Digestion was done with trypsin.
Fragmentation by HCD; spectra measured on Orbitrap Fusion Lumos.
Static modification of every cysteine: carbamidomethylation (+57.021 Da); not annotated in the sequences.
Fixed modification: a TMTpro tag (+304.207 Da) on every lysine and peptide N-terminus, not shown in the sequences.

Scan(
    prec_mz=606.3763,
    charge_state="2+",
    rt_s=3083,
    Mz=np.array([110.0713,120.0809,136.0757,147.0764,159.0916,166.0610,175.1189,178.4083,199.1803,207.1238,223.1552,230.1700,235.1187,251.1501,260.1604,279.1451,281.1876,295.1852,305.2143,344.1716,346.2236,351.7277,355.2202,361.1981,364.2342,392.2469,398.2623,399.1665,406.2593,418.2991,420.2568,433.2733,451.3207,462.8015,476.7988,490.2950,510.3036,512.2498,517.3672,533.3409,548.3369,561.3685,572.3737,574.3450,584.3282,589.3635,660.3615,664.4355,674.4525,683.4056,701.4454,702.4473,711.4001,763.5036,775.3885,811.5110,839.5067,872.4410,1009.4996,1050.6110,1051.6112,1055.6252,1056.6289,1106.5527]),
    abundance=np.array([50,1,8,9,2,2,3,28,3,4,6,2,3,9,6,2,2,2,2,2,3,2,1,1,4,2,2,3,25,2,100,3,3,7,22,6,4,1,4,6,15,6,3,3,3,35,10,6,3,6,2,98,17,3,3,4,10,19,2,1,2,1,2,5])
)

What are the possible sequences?
QGVLHLLQ
Certainty: 0.99

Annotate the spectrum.
m/z 110.0713: H immonium
m/z 147.0764: y1
m/z 223.1552: internal LH-CO
m/z 251.1501: internal LH
m/z 260.1604: y2
m/z 305.2143: tag ion
m/z 364.2342: internal LHL
m/z 420.2568: b5^2
m/z 433.2733: b1
m/z 476.7988: b6^2
m/z 490.2950: b2
m/z 510.3036: y4
m/z 533.3409: b7^2
m/z 561.3685: a3
m/z 589.3635: b3
m/z 674.4525: a4
m/z 702.4473: b4
m/z 811.5110: a5
m/z 839.5067: b5